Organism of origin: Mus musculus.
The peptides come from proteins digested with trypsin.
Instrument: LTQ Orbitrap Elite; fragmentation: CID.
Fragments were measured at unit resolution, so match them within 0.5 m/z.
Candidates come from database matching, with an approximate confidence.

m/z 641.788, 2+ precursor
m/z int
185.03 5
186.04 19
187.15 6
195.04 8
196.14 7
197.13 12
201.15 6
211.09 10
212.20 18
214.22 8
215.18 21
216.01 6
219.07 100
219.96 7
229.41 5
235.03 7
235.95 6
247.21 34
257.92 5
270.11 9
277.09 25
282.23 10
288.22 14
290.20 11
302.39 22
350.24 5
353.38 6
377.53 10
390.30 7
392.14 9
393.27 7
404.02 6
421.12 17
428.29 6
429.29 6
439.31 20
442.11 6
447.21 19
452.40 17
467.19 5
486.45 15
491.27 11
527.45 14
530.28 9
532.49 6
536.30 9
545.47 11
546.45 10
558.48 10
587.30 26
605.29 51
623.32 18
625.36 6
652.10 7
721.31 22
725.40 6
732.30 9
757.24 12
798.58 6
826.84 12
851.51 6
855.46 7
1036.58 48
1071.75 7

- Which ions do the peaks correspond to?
  558.48: y4; 721.31: y5; 1036.58: y8; 247.21: b2; 491.27: b4; 725.40: b6; 277.09: y2-NH3; 439.31: y3-H2O; 219.07: a2

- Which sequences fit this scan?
  VFEDAYTYM[Oxidation]K
How sure: 0.95

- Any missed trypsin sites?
  Missed sites: 0.

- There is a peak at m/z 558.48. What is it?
  Ion y4 is the peak at m/z 558.48: the last 4 residues (TYMK), charge 1+.

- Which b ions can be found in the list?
  b2, b4 and b6.

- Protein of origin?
  Dynein axonemal heavy chain 8 (Dnah8, Q91XQ0), residues 2538 to 2547.